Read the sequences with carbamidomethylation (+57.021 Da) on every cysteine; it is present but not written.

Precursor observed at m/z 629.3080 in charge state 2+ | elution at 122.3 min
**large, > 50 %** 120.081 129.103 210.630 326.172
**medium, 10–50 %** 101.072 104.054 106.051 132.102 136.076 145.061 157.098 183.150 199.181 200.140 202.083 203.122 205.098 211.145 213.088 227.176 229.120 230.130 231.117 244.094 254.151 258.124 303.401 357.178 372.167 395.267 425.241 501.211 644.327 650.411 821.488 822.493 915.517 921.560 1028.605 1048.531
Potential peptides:
* AWNEIPDIVGGS (prob. 0.70)
Neutral mass: 1256.601 Da
Explained peaks: {"y1": 106.051, "y7": 644.327, "b2": 258.124, "b3": 372.167, "b4": 501.211, "y2-H2O": 145.061, "y3-H2O": 202.083, "a2": 230.130}

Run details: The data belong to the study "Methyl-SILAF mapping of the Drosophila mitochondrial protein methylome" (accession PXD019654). Organism: Drosophila melanogaster. Digestion protease: trypsin. Fragmentation technique: HCD.